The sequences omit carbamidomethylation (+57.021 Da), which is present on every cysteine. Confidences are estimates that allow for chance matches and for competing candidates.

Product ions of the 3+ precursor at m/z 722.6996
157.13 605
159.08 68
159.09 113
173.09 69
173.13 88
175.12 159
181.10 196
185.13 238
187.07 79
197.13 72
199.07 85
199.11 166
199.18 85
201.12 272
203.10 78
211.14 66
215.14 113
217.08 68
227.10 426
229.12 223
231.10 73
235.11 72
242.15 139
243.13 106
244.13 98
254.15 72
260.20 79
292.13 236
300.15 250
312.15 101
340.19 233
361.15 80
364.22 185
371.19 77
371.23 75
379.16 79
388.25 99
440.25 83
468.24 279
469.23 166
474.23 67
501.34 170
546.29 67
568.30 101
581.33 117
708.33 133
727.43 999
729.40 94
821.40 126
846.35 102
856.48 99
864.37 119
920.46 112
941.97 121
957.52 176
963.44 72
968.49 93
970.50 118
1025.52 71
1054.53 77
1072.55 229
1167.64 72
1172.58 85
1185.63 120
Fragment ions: 260.20 = y2 | 388.25 = y3 | 501.34 = y4 | 727.43 = y6 | 364.22 = y6++ | 856.48 = y7 | 957.52 = y8 | 1072.55 = y9 | 1185.63 = y10 | 292.13 = b2 | 379.16 = b3 | 371.23 = y3-NH3 | 1054.53 = y9-H2O | 361.15 = b3-H2O | 474.23 = b4-H2O | 864.37 = b8-H2O | 963.44 = b9-H2O | 340.19 = int PEL | 371.19 = int ELQ | 468.24 = int PELQ | 469.23 = int EPEL | 581.33 = int PELQI
Ranking:
#1 YQSLTDSSVLDTEPELQIK (99%)
Mods: none
Elemental formula: C94H152N22O36
Calculated mass: 2165.0740 Da
Error: +1.4 ppm
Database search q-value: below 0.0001
Protein: Heat shock protein 90 (Q5DK78)
Protein positions: 26-44
Protein's organism: Phaeodactylum tricornutum
Observed mass: 2165.077 Da

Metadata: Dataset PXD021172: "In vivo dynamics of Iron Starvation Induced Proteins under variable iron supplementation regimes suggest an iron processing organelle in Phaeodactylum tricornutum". The sample analysed here came from Phaeodactylum tricornutum. Experimental condition: material: cells. Digestion was done with trypsin. Source instrument: Q Exactive Plus.